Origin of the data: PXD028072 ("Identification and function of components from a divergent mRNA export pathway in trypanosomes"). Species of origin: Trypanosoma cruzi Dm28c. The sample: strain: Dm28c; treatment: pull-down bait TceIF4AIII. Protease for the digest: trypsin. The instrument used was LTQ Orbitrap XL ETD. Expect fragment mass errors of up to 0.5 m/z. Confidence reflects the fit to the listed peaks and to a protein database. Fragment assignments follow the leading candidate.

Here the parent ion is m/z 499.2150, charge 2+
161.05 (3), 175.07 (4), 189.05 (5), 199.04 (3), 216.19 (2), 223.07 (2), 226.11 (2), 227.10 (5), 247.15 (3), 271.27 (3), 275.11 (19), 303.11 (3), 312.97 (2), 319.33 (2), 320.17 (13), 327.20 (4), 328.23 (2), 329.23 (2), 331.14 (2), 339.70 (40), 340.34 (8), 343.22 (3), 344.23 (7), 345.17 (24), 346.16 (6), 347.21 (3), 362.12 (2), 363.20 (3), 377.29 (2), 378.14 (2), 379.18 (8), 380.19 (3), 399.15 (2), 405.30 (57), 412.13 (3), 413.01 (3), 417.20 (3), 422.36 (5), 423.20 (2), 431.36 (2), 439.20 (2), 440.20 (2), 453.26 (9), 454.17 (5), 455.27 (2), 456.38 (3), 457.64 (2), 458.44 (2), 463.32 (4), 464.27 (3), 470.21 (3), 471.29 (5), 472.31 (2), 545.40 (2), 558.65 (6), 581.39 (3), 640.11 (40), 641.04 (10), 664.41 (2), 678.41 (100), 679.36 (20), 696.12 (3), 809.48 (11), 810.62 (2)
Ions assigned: y1 (175.07); y3 (453.26); y4 (581.39); y5 (678.41); y5^2 (339.70); y6 (809.48); y6^2 (405.30); b2 (189.05); b3 (320.17); b4 (417.20); b5 (545.40); b4-H2O (399.15); a2 (161.05); y5 iso1 (679.36); y6 iso1 (810.62)
Putative IDs: {"GMMPQYDR": "confident, 99%"}
PTMs: none; Mass error: -0.3 ppm; Bond coverage: 5 of 7; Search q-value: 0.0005; Protein match: RNA-binding protein (TCDM_03380, V5BNY3); Taxon: Trypanosoma cruzi; Observed mass: 996.415 Da; Residues the ladder does not order: G1-M2, Y6-D7